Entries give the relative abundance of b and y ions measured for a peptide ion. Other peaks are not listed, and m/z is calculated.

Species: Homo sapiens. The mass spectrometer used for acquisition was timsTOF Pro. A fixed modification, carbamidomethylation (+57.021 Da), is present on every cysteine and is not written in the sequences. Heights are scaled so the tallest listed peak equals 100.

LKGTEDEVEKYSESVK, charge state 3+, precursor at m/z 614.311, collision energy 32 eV
242.186(42%)[b2] 333.213(43%)[y3] 462.256(67%)[y4]
529.298(29%)[b5] 534.782(21%)[y9^2] 549.288(48%)[y5]
644.325(16%)[b6] 646.822(42%)[b11^2] 656.817(34%)[y11^2]
712.351(62%)[y6] 721.338(58%)[y12^2] 771.862(73%)[y13^2]
773.368(62%)[b7] 798.375(53%)[b14^2] 800.373(100%)[y14^2]
840.446(26%)[y7] 864.420(69%)[y15^2] 969.489(40%)[y8]
1068.557(26%)[y9] 1197.600(27%)[y10] 1312.627(32%)[y11]
1441.669(23%)[y12]

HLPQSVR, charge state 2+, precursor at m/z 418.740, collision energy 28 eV
274.187(19%)[y2] 361.219(32%)[y3] 476.262(29%)[b4]
489.278(33%)[y4] 563.294(22%)[b5] 586.331(100%)[y5]
699.415(34%)[y6]

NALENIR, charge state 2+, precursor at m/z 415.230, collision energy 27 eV
288.203(7%)[y2] 402.246(17%)[y3] 428.214(11%)[b4]
531.289(100%)[y4] 542.257(15%)[b5] 644.373(25%)[y5]
655.341(13%)[b6] 715.410(15%)[y6]